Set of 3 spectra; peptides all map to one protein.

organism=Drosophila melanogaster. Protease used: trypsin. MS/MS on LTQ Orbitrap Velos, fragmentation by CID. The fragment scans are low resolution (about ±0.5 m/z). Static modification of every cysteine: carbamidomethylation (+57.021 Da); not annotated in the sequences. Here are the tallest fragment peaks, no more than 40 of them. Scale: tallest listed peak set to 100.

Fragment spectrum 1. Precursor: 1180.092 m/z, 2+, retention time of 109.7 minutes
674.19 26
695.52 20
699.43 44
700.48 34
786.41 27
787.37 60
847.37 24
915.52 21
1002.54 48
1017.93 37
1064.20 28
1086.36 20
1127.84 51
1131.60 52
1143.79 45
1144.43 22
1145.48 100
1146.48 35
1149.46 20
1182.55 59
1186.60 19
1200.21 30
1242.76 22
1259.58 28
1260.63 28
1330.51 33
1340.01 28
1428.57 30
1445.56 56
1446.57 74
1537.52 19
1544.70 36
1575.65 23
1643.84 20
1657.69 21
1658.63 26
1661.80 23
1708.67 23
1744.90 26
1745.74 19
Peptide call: LELASTSLVDAQESESPLQWR
How sure: secure, 99%
Other possibilities: none found
Identified fragments: 674.19 is a7, 699.43 is y5, 786.41 is y6, 915.52 is y7, 1002.54 is y8, 1131.60 is y9, 1259.58 is y10, 1260.63 is y10 isotope, 1330.51 is y11, 1428.57 is y12-NH3, 1445.56 is y12, 1544.70 is y13, 1643.84 is b16-NH3, 1657.69 is y14, 1658.63 is y14 isotope, 1744.90 is y15, 1745.74 is y15 isotope

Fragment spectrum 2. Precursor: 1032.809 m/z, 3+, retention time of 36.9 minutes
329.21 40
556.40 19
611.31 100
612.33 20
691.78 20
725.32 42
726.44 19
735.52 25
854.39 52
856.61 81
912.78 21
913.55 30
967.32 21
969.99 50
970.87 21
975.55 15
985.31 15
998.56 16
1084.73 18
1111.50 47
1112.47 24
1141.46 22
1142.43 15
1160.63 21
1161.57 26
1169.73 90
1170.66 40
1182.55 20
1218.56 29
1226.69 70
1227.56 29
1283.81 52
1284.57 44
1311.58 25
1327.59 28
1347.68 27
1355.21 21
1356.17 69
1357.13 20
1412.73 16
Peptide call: AGGSNGSNNGNNNNLNQSAEAGSIENPGKPGR
How sure: secure, 99%
Other possibilities: none found
Identified fragments: 329.21 is y3, 556.40 is y11^2, 611.31 is y6, 612.33 is y6 isotope, 691.78 is y14^2, 725.32 is y7, 726.44 is y7 isotope, 735.52 is y15^2, 854.39 is y8, 856.61 is y17^2, 912.78 is y18^2, 969.99 is y19^2, 1111.50 is y11, 1112.47 is y11 isotope, 1141.46 is y22^2 or b13-NH3, 1160.63 is y23-H2O^2, 1169.73 is y23^2, 1182.55 is y12, 1226.69 is y24^2, 1283.81 is y25^2, 1311.58 is y13, 1327.59 is y26^2, 1412.73 is y28^2

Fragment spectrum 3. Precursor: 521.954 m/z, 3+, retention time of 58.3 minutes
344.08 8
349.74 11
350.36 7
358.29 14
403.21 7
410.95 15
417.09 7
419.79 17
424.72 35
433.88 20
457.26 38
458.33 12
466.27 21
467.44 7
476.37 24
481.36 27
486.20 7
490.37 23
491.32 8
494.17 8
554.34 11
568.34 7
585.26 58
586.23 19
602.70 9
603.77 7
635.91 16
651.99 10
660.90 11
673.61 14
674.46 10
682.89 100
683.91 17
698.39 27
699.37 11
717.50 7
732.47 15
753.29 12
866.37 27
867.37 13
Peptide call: LGEHSAGTLLQVNPK
How sure: secure, 99%
Other possibilities: none found
Identified fragments: 349.74 is y6^2, 358.29 is y3, 424.72 is b9-H2O^2, 433.88 is b9^2, 457.26 is y4, 458.33 is y4 isotope, 476.37 is y9-H2O^2, 481.36 is b10-H2O^2, 490.37 is b10^2, 554.34 is b11^2, 568.34 is y5-NH3, 585.26 is y5, 586.23 is y5 isotope, 651.99 is b13-H2O^2, 660.90 is b13^2, 698.39 is y6, 699.37 is y6 isotope, 753.29 is b8, 866.37 is b9, 867.37 is b9 isotope

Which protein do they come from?
Interference hedgehog (ihog, Q9VM64).

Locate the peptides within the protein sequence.
LELASTSLVDAQESESPLQWR (148-168), LGEHSAGTLLQVNPK (426-440), AGGSNGSNNGNNNNLNQSAEAGSIENPGKPGR (830-861).

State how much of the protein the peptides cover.
Coverage = 68/886 residues = 8%.